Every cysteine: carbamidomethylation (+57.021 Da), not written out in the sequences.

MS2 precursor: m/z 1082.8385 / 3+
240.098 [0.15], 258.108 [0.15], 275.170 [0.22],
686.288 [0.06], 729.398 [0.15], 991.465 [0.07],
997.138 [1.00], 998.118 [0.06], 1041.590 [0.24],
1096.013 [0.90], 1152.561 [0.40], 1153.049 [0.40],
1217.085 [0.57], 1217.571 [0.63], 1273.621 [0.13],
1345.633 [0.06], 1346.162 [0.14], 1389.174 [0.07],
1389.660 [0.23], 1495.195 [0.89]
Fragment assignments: 275.170 -> y3+ +GAK | 1096.013 -> y20++ | 1152.561 -> y21++ +I | 1217.085 -> y22++ +E | 1273.621 -> y23++ +I | 1345.633 -> y25++ +GS | 1389.174 -> y26++ +S | 1495.195 -> y28++ +PD | 997.138 -> y28+++ | 258.108 -> b2+ +EQ | 240.098 -> b2-H2O+
Matches:
1. EQPDSGSIEIGETVQLACVDQSREDLDGAK (very likely)
Calculated monoisotopic mass: 3245.4994 Da
Precursor mass error: -1.8 ppm
Bond coverage: 8 of 29
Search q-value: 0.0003
Species: Pseudomonas putida
Order not shown by the fragments: E1-Q2, P3-D4, G6-S7, G11-D27, G28-K30

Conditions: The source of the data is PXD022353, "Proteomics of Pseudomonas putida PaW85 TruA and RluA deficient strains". Source organism: Pseudomonas putida KT2440. The proteins had been digested by trypsin. MS used: LTQ Orbitrap XL.